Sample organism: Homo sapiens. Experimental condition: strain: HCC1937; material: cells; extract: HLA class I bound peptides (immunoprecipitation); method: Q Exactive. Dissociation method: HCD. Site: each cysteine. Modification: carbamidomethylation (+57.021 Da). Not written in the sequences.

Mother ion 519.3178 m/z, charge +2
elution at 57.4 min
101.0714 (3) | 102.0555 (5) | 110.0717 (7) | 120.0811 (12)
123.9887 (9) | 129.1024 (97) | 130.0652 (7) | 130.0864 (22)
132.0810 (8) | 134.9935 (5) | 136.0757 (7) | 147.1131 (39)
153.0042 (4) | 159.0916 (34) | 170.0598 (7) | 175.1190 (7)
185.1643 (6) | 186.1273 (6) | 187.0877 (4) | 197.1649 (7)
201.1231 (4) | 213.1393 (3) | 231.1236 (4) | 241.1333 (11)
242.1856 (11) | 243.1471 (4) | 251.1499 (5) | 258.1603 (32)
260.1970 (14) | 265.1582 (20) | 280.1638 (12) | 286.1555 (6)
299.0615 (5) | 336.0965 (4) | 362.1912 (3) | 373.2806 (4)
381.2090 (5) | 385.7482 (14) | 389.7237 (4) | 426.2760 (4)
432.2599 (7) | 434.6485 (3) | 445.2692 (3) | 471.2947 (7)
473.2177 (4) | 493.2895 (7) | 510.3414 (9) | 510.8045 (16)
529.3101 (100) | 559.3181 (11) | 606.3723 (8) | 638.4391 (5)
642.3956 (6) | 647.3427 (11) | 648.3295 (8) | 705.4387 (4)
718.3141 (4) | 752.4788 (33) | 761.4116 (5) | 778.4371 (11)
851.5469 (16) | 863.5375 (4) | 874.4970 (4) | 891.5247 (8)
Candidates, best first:
1) WVNKHLIK | 99%
Modifications: none
Precursor mass error: +2.8 ppm
Matched intensity: 54%
Bond coverage: 7 of 7
Protein's organism: Homo sapiens
Precursor neutral mass: 1036.621 Da
Matched peaks: 110.0717 (Imm-H), 129.1024 (y1-H2O), 130.0864 (y1-NH3), 147.1131 (y1), 159.0916 (Imm-W), 242.1856 (y2-H2O), 258.1603 (a2), 260.1970 (y2), 286.1555 (b2), 373.2806 (y3), 381.2090 (b6-NH3++), 389.7237 (b6++), 426.2760 (y7++), 493.2895 (int NKHL), 510.3414 (y4), 510.8045 (precursor-NH3++), 638.4391 (y5), 647.3427 (b5-H2O), 648.3295 (b5-NH3), 752.4788 (y6), 761.4116 (b6-NH3), 778.4371 (b6), 851.5469 (y7), 874.4970 (b7-NH3), 891.5247 (b7)